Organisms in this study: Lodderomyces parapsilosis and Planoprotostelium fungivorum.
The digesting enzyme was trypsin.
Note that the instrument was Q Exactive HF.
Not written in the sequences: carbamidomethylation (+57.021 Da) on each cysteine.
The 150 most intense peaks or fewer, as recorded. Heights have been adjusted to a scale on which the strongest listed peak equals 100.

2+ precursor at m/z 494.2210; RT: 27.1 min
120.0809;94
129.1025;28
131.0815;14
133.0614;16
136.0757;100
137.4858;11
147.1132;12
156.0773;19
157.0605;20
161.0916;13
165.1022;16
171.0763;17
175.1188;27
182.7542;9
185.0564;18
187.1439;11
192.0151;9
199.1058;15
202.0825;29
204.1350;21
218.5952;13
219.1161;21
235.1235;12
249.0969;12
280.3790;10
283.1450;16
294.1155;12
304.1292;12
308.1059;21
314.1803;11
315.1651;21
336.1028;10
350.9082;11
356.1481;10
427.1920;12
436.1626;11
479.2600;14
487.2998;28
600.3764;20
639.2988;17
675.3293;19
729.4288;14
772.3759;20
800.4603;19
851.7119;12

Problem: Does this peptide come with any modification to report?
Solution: No modifications to list.

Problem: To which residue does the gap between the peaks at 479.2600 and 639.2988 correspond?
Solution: A residue mass of 160.0306, that of cysteine (C) with carbamidomethylation, matches the observed gap of 160.0388.

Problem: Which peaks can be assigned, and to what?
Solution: 120.0809 [imm F] | 129.1025 [y1-H2O] | 147.1132 [y1] | 185.0564 [b2-NH3] | 202.0825 [b2] | 204.1350 [y2] | 314.1803 [y3-H2O] | 315.1651 [y3-NH3] | 436.1626 [int CFQ] | 479.2600 [y4] | 639.2988 [y5]

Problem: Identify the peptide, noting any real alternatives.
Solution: SNFCFQGK [98%]